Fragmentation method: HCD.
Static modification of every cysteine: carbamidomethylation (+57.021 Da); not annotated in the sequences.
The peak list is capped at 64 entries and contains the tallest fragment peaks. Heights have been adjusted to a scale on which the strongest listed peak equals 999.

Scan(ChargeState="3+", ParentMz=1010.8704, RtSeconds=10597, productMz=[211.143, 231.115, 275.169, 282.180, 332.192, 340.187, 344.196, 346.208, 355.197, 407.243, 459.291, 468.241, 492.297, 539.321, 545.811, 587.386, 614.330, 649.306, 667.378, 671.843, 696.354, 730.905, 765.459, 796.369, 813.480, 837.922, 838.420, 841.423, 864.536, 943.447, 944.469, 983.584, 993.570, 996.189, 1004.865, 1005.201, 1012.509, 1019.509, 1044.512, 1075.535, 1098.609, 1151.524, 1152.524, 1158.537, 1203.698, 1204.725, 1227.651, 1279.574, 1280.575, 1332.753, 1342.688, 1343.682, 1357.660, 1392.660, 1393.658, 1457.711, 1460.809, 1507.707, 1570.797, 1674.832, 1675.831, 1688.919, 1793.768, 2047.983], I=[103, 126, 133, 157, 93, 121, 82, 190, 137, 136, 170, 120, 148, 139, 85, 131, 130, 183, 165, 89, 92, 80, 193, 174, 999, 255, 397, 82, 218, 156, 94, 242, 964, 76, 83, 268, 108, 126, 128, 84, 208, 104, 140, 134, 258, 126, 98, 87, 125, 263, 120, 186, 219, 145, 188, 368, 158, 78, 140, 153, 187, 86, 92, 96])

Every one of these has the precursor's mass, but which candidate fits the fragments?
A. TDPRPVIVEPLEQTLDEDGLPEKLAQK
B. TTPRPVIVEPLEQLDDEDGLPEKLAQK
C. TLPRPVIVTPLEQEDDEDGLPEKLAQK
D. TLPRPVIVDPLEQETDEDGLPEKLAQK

B: TTPRPVIVEPLEQLDDEDGLPEKLAQK. Matched b and y fragment ions: 15 for A, 26 for B, 16 for C and 15 for D.

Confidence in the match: very strong
Interpreted peaks: 211.143 -> internal PL | 275.169 -> y2 | 340.187 -> internal EPL | 346.208 -> y3 | 355.197 -> internal PEK | 407.243 -> y7++ | 459.291 -> y4 | 468.241 -> internal PLEQ | 492.297 -> y9++ | 545.811 -> b10++ | 587.386 -> y5 | 614.330 -> y11++ | 667.378 -> internal PEKLAQ | 671.843 -> y12++ | 696.354 -> internal PLEQLD | 730.905 -> b13++ | 765.459 -> b7 | 813.480 -> y7 | 841.423 -> y15-NH3++ | 864.536 -> b8 | 983.584 -> y9 | 993.570 -> b9 | 1004.865 -> p-H2O+++ | 1005.201 -> p-NH3+++ | 1019.509 -> y18++ | 1044.512 -> b19-NH3++ | 1075.535 -> y19-NH3++ | 1098.609 -> y10 | 1203.698 -> b11 | 1227.651 -> y11 | 1332.753 -> b12 | 1342.688 -> y12 | 1343.682 -> y12 M+1 | 1457.711 -> y13 | 1460.809 -> b13 | 1570.797 -> y14 | 1688.919 -> b15 | 2047.983 -> b18